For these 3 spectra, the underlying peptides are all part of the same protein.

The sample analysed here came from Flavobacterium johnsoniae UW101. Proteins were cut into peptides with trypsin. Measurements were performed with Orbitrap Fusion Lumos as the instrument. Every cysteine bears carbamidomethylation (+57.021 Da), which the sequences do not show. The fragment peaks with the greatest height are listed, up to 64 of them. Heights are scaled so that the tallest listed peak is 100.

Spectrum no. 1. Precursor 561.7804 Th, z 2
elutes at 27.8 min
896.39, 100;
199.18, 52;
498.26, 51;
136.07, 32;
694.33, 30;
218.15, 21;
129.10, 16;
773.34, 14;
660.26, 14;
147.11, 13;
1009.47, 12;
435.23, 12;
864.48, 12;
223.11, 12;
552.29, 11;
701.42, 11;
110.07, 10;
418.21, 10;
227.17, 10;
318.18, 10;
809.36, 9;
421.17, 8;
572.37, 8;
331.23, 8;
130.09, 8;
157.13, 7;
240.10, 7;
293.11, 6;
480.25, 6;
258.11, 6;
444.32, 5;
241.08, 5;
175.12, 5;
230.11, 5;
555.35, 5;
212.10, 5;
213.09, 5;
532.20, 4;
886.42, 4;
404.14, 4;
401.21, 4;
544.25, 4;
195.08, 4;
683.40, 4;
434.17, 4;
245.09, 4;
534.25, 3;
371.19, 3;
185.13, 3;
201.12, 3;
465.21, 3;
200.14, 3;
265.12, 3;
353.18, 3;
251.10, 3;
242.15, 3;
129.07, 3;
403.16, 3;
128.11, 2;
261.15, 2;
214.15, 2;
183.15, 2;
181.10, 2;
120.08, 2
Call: IISDMQPYR
Probability: 99%
Also possible: none close
Marked peaks: {"y1": 175.12, "y3": 435.23, "y5": 694.33, "y6": 809.36, "y7": 896.39, "y8": 1009.47, "b2": 227.17, "y3-NH3": 418.21, "a2": 199.18, "internal IS": 201.12, "imm. Y": 136.07}
Probably co-isolated: QEYEQLIAK (2+), giving y1 147.11, y2 218.15, b2 258.11, y3 331.23, b3 421.17, y4 444.32, y5 572.37, y6 701.42, y7 864.48

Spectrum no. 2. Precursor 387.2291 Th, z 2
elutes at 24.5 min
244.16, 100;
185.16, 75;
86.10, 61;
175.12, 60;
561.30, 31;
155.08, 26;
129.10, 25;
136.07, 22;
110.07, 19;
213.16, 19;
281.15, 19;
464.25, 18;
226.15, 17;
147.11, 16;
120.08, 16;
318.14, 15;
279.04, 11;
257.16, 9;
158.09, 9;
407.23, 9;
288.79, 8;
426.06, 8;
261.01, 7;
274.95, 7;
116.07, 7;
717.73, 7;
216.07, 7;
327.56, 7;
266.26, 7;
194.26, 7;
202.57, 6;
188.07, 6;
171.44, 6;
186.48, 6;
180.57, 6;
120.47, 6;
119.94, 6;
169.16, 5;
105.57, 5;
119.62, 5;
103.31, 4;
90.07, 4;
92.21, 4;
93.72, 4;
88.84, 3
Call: IVPGYPK
Probability: 98%
Also possible: none close
Marked peaks: {"y1": 147.11, "y2": 244.16, "y3": 407.23, "y4": 464.25, "y5": 561.30, "y5(2+)": 281.15, "b2": 213.16, "y1-H2O": 129.10, "y2-H2O": 226.15, "a2": 185.16, "internal PG": 155.08, "internal PGY": 318.14, "imm. L/I": 86.10, "imm. Y": 136.07}

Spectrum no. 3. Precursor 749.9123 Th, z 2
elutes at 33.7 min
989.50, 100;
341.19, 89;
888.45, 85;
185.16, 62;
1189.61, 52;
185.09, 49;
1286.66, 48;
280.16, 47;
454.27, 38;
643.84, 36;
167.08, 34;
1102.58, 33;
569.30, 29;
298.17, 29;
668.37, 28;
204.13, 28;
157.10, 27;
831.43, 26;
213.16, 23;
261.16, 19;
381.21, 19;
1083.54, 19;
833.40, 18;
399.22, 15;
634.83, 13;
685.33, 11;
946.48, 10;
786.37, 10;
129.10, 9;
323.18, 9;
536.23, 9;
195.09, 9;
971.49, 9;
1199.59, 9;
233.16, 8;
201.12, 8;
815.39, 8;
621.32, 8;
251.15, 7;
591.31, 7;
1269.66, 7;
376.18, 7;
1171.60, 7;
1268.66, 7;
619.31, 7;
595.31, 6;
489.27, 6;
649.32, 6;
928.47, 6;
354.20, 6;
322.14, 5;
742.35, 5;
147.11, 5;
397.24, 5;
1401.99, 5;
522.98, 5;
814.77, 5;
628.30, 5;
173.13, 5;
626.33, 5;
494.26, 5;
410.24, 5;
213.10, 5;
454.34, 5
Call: VLPSLTGYVDIHGK
Probability: 99%
Also possible: none close
Marked peaks: {"y1": 147.11, "y2": 204.13, "y3": 341.19, "y4": 454.27, "y5": 569.30, "y6": 668.37, "y7": 831.43, "y8": 888.45, "y9": 989.50, "y10": 1102.58, "y11": 1189.61, "y11(2+)": 595.31, "y12": 1286.66, "y12(2+)": 643.84, "b2": 213.16, "b4": 397.24, "y1-H2O": 129.10, "y3-H2O": 323.18, "y9-H2O": 971.49, "y11-H2O": 1171.60, "y12-H2O": 1268.66, "y12-H2O(2+)": 634.83, "a2": 185.16, "internal PS-CO": 157.10, "internal PS-H2O": 167.08, "internal SL-CO": 173.13, "internal PS": 185.09, "internal HG": 195.09, "internal SL": 201.12, "internal IH": 251.15, "internal LPS-H2O": 280.16, "internal LPS": 298.17, "internal TGY": 322.14, "internal PSLT": 399.22, "internal PSLTGY": 619.31, "y12-H2O iso1": 1269.66}

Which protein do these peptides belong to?
Tagaturonate reductase (Fjoh_4259, A5FC00).

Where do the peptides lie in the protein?
IVPGYPK (215-221), IISDMQPYR (270-278), VLPSLTGYVDIHGK (371-384).

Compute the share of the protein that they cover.
Out of 482 residues, 30; that is 6%.